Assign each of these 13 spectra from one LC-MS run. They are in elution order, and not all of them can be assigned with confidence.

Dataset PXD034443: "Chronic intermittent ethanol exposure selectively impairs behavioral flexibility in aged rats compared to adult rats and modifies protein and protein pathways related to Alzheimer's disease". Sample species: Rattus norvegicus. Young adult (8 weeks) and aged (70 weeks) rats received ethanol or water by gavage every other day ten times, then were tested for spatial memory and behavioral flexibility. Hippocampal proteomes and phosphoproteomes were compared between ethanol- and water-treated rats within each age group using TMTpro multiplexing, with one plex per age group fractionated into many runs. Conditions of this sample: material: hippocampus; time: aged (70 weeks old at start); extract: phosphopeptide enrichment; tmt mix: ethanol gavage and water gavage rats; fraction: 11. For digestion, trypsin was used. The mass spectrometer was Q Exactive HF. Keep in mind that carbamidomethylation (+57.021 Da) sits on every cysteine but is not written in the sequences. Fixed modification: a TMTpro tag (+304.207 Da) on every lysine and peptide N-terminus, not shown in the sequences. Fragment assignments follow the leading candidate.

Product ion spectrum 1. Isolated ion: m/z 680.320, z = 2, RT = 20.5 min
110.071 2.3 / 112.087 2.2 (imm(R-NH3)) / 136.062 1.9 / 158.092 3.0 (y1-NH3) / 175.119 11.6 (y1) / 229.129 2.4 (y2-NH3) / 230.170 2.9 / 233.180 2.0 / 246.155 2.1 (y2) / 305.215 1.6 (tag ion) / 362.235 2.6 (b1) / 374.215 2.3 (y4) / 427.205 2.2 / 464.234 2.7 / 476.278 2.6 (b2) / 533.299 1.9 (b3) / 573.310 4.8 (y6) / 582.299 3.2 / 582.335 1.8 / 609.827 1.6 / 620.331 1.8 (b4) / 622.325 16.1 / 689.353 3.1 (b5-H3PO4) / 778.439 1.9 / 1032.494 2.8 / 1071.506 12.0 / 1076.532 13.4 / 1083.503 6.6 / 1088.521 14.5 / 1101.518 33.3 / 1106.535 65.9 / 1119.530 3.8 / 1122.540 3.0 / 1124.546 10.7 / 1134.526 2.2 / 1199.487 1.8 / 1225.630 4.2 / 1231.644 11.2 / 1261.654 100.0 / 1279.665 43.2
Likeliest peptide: GNGSS[+79.9663]QAGAAR, very likely

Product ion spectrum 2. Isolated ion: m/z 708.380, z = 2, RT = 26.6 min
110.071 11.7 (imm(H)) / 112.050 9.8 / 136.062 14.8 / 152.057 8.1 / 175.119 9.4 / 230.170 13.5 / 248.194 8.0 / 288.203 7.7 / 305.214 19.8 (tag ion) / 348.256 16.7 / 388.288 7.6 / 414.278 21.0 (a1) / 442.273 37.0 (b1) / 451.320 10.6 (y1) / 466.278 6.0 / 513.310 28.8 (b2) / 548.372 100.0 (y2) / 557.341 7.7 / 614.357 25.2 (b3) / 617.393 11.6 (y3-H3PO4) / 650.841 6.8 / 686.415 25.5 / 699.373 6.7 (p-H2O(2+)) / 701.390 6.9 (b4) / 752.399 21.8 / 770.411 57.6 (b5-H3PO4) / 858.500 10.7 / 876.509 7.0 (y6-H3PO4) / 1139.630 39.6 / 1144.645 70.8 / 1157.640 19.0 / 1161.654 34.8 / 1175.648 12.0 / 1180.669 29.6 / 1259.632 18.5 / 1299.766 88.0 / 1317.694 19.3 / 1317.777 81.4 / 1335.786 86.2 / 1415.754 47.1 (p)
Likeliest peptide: HATSS[+79.9663]PK, near certain

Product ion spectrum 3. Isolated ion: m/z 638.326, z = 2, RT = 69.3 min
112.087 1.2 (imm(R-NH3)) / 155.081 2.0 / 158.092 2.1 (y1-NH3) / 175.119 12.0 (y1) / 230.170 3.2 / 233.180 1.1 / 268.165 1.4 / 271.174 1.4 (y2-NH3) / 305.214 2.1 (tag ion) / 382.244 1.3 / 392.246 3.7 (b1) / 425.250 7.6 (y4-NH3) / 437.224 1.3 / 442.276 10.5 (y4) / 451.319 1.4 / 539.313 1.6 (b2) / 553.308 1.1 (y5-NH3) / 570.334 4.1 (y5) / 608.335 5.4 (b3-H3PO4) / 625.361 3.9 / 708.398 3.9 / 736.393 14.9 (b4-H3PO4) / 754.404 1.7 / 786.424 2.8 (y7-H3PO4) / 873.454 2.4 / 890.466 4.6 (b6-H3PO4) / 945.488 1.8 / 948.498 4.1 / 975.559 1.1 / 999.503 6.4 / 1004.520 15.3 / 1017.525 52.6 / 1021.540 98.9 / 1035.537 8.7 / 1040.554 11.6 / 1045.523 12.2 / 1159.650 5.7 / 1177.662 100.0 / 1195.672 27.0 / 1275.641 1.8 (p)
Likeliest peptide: SFS[+79.9663]QPGLR, near certain

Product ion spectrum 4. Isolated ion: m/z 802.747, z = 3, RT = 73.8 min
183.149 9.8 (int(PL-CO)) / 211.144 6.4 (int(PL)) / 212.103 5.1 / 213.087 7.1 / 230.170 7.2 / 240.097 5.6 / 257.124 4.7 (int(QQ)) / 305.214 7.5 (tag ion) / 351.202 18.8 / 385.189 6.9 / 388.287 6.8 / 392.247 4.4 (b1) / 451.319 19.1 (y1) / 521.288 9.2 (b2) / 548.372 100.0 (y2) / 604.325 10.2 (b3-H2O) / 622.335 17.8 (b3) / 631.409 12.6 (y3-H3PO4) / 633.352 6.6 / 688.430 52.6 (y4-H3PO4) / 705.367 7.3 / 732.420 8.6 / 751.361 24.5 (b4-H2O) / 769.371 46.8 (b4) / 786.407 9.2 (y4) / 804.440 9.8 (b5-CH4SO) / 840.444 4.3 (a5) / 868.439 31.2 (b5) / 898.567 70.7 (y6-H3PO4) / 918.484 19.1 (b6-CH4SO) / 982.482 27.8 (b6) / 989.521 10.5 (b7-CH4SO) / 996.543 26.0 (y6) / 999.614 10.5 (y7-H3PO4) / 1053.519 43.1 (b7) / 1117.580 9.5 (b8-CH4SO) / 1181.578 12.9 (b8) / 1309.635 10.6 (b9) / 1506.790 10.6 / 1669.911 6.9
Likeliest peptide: SETM[+15.9949]VNAQQTPLGT[+79.9663]PK, near certain

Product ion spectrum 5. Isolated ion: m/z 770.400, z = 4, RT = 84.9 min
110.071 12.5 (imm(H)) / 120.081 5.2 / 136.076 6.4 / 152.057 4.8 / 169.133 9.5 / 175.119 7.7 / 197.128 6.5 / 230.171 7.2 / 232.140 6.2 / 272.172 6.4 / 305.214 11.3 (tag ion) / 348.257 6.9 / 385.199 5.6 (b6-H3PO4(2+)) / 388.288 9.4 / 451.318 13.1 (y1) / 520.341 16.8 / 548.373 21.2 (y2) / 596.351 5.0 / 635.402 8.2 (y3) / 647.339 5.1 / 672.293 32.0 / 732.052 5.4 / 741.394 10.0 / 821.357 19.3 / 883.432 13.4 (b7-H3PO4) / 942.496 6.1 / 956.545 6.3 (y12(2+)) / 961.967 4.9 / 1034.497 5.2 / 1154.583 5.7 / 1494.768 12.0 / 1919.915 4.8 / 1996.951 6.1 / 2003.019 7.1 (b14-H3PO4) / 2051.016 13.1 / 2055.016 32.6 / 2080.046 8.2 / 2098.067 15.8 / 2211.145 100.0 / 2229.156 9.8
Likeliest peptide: GGSGS[+79.9663]HNWGTVKDELTESPK, likely; else GGS[+79.9663]GSHNWGTVKDELTESPK, long shot

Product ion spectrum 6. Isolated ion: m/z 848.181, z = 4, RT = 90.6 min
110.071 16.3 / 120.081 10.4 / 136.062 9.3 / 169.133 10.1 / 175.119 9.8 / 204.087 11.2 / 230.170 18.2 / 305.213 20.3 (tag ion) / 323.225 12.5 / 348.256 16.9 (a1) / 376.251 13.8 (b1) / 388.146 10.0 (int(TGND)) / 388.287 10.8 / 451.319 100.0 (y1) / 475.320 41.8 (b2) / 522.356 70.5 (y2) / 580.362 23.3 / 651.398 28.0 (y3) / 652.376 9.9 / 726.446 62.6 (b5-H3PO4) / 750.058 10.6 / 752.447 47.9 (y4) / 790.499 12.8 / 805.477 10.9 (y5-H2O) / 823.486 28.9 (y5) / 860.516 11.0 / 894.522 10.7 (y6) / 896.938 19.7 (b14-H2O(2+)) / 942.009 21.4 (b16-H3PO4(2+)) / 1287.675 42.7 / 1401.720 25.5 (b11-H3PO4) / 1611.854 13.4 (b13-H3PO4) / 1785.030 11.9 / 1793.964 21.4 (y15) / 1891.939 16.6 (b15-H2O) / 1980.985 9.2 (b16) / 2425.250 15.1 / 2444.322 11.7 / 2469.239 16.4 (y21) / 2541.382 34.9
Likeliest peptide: AVPAT[+79.9663]PPRTGS[+79.9663]PLTVATGNDQAATEAK, very likely; else AVPAT[+79.9663]PPRT[+79.9663]GSPLTVATGNDQAATEAK, long shot

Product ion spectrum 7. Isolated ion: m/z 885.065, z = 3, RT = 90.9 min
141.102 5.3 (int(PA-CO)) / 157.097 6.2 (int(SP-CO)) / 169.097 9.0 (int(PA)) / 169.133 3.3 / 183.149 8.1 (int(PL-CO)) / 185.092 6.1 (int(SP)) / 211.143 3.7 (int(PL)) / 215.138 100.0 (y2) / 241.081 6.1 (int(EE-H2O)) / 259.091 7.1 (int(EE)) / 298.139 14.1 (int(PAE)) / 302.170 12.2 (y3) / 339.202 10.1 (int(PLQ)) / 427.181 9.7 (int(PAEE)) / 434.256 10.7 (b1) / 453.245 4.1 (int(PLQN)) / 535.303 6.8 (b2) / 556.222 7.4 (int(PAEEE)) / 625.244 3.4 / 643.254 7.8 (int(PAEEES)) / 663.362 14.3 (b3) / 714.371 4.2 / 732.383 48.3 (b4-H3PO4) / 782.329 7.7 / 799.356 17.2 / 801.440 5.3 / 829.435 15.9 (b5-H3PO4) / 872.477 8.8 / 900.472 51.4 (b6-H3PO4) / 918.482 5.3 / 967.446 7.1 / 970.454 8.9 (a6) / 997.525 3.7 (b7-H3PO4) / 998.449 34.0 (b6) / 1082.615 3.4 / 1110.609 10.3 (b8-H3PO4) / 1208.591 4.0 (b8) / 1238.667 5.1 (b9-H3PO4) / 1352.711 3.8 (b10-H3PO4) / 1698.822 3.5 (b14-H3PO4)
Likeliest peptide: ETQS[+79.9663]PAPLQNSSGDPAEEESPV, near certain

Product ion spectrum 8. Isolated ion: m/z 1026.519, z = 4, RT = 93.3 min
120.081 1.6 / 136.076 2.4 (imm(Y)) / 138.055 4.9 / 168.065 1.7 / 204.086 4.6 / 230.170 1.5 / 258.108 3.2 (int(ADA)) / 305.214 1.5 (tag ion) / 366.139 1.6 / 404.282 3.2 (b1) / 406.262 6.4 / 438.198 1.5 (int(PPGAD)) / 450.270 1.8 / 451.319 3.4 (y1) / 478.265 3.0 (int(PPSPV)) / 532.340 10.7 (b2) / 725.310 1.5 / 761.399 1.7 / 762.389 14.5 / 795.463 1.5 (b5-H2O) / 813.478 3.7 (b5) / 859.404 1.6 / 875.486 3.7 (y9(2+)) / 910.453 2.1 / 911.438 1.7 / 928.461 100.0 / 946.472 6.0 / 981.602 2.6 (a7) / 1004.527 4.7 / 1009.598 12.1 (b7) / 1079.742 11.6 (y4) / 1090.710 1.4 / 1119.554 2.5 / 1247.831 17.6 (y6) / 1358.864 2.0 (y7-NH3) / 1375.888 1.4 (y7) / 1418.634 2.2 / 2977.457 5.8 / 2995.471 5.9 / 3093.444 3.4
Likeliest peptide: VQPPSPVPPGADASESSDDESMY[+79.9663]QPAPVKK, long shot; else VQPPSPVPPGADAS[+79.9663]ESSDDESMYQPAPVKK, long shot; else VQPPSPVPPGADASES[+79.9663]SDDESMYQPAPVKK, long shot; else VQPPSPVPPGADASESS[+79.9663]DDESMYQPAPVKK, long shot

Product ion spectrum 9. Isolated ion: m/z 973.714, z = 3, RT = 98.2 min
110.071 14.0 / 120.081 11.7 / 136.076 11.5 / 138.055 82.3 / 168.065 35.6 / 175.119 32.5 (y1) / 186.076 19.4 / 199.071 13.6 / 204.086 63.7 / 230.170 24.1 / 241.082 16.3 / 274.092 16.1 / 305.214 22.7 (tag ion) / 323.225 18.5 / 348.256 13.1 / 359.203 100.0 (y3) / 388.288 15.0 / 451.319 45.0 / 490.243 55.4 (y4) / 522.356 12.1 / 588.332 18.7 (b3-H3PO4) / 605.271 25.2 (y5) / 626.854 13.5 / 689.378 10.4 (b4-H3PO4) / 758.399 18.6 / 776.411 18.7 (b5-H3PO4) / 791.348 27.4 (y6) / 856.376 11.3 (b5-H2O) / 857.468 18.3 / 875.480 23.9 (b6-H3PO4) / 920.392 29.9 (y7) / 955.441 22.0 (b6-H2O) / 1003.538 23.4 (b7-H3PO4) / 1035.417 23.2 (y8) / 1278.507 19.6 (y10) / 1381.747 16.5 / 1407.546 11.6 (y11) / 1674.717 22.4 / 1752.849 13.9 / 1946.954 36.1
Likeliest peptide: S[+79.9663]VDTSVQT[+79.9663]DDEDQDEWDMPSR, very likely

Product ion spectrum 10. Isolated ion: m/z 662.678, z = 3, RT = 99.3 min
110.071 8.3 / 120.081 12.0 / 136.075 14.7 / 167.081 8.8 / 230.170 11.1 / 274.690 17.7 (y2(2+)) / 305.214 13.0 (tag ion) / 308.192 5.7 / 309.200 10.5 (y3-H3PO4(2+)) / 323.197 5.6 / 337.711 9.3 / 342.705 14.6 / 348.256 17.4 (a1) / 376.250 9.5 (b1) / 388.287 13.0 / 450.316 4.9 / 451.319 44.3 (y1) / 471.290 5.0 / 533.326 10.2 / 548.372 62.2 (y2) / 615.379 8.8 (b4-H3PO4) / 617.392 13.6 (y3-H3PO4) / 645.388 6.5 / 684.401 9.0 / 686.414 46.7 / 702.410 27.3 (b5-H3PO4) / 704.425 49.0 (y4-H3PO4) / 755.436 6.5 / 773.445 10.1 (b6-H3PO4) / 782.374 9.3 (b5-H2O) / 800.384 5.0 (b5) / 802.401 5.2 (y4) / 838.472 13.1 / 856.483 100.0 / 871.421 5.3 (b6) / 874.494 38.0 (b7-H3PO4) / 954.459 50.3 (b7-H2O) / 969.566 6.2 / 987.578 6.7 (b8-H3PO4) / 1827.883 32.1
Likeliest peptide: ALS[+79.9663]GSATLVSS[+79.9663]PK, near certain

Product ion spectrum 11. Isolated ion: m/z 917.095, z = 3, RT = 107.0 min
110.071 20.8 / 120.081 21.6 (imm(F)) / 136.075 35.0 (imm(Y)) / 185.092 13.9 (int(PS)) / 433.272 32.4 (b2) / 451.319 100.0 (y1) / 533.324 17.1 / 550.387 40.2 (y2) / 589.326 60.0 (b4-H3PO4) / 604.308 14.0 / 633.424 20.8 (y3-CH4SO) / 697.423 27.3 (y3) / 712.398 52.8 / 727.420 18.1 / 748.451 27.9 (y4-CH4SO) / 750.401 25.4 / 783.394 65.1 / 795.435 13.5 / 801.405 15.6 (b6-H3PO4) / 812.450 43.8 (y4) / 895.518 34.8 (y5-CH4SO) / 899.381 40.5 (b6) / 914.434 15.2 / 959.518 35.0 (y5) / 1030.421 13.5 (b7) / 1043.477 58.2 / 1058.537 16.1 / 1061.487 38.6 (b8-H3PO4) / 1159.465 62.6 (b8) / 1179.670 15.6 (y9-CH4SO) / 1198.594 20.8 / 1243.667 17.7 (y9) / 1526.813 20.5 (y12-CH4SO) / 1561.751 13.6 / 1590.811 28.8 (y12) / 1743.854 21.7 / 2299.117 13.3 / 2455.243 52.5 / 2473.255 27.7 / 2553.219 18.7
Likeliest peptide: GASS[+79.9663]PDMEPSYGGGLFDM[+15.9949]VK, very likely; else GAS[+79.9663]SPDMEPSYGGGLFDM[+15.9949]VK, long shot

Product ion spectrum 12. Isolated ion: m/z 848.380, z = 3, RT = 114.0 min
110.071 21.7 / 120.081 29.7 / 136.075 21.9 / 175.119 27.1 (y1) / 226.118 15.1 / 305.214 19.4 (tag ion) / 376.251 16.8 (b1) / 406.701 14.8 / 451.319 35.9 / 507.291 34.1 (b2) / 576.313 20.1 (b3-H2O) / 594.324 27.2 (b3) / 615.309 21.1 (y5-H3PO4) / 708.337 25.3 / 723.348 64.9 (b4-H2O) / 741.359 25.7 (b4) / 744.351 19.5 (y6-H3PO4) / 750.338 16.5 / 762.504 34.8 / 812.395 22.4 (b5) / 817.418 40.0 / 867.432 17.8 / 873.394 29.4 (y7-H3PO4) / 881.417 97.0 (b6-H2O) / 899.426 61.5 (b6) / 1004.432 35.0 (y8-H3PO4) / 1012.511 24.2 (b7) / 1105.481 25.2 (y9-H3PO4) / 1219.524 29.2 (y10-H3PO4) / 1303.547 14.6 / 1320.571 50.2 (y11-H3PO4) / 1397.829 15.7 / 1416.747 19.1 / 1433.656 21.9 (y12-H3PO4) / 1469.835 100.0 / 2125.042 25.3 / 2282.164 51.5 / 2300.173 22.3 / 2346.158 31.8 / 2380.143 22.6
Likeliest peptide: AMSM[+15.9949]ASILTNTMEELEES[+79.9663]R, very likely

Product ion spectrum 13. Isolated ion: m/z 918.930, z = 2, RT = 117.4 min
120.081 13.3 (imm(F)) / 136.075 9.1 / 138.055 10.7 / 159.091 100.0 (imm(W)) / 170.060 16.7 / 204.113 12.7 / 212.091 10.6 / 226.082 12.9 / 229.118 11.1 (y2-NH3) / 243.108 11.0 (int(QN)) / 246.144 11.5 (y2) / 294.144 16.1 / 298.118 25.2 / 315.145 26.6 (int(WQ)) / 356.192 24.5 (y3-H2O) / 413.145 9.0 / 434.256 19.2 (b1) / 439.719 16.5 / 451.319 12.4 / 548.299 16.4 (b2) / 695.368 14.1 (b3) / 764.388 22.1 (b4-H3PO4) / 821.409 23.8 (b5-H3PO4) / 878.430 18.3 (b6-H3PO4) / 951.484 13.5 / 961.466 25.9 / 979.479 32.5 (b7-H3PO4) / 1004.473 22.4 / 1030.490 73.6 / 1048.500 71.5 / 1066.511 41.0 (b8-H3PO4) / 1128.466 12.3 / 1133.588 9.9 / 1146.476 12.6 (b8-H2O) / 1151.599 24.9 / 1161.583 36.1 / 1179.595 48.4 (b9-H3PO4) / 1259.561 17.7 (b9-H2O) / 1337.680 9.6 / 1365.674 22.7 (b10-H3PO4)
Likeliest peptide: ENFS[+79.9663]GGTSLWQNI, near certain